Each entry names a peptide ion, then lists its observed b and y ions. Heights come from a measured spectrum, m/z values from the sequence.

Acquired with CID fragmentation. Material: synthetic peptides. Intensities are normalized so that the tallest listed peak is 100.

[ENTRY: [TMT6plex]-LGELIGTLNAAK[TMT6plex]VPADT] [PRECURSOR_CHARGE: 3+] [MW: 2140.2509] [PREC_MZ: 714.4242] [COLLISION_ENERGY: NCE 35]
m/z,Intensität [%],Zuordnung
403.182,15.0,y4
502.251,5.0,y5
614.859,2.0,y10^2
642.402,2.0,b4
665.382,3.0,y11^2
693.893,3.0,y12^2
755.486,1.0,b5
820.511,21.0,b12^2
859.509,1.0,y6
870.045,100.0,b13^2
871.498,19.0,y15^2
930.546,1.0,y7
//

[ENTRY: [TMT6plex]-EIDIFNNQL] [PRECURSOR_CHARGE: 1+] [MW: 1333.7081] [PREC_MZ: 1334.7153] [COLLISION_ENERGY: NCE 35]
m/z,Intensität [%],Zuordnung
472.297,12.0,b2
587.324,100.0,b3
700.408,54.0,b4
748.399,2.0,y6
847.476,48.0,b5
961.519,48.0,b6
976.510,2.0,y8
1075.562,50.0,b7
1203.621,90.0,b8
//

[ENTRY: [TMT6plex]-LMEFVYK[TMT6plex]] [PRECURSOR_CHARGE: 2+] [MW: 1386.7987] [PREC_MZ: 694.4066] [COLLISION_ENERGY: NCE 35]
m/z,Intensität [%],Zuordnung
343.254,48.0,b1
376.276,34.0,y1
474.295,33.0,b2
539.339,84.0,y2
603.337,96.0,b3
638.407,44.0,y3
750.406,58.0,b4
785.476,88.0,y4
849.474,68.0,b5
914.518,54.0,y5
1012.538,32.0,b6
1045.559,100.0,y6
//